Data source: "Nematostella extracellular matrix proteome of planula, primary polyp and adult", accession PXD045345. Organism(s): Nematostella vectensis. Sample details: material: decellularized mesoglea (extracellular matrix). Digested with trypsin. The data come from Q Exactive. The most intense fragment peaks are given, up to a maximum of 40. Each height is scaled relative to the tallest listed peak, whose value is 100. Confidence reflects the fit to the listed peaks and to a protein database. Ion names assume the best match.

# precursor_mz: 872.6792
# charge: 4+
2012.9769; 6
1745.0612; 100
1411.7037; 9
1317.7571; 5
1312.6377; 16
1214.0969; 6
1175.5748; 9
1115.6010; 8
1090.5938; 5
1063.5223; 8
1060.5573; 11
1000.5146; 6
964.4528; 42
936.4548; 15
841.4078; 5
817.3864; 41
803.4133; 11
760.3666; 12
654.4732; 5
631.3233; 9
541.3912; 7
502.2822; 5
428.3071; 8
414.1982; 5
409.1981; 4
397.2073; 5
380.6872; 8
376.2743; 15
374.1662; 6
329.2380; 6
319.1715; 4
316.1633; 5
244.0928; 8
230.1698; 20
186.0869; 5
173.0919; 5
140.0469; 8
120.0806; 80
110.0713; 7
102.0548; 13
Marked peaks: 319.17 -> y3, 803.41 -> y7, 1060.56 -> y10, 1175.57 -> y11, 1312.64 -> y12, 1411.70 -> y13, 502.28 -> b3, 631.32 -> b4, 760.37 -> b5, 817.39 -> b6, 964.45 -> b7, 1063.52 -> b8, 936.45 -> a7, 186.09 -> int(AN), 244.09 -> int(NE), 414.20 -> int(VANE), 102.05 -> immonium E, 110.07 -> immonium H, 120.08 -> immonium F, 230.17 -> intact tag
Top hit: [TMT6plex]-GTNEEGFVANEVETEQIVHDASVLSFHSGR 0.90
Modified residues: a TMT 6/10/11-plex tag on the N-terminus
Formula: C147[13C]4H232N41[15N]O53
Theoretical neutral mass: 3486.6854 Da
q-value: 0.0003
Measured neutral mass: 3486.688 Da